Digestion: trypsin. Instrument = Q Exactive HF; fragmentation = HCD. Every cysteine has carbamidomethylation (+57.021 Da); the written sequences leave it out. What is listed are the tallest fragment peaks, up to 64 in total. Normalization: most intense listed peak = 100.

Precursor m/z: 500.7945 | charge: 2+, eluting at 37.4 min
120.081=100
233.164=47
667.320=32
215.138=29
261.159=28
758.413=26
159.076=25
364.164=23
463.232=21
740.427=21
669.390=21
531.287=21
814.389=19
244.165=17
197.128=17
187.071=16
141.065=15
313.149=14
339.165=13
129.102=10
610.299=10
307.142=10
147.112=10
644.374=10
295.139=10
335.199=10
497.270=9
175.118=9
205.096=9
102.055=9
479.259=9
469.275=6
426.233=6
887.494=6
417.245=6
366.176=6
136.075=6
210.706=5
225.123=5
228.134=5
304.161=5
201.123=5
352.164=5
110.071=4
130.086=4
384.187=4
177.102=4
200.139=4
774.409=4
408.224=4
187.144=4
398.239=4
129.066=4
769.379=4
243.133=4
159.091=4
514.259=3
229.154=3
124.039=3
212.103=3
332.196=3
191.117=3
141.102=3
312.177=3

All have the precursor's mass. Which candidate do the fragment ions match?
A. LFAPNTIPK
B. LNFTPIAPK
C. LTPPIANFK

A
Looking at matched b and y ions, we get 8 for A, 4 for B and 5 for C.

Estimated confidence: almost certain, 98%
Ions assigned: 120.081 -> imm(F) | 129.102 -> y1-H2O | 130.086 -> y1-NH3 | 147.112 -> y1 | 233.164 -> a2 | 244.165 -> y2 | 261.159 -> b2 | 295.139 -> int PNT-H2O | 313.149 -> int PNT | 332.196 -> b3 | 335.199 -> y6++ | 384.187 -> int APNT | 426.233 -> int PNTI | 669.390 -> y6 | 740.427 -> y7 | 887.494 -> y8
Probable co-eluting peptide: GEFGFVGCK, 2+, precursor 500.73. Ions: 187.071 -> b2 | 307.142 -> y2 | 364.164 -> y3 | 463.232 -> y4 | 610.299 -> y5 | 667.320 -> y6 | 814.389 -> y7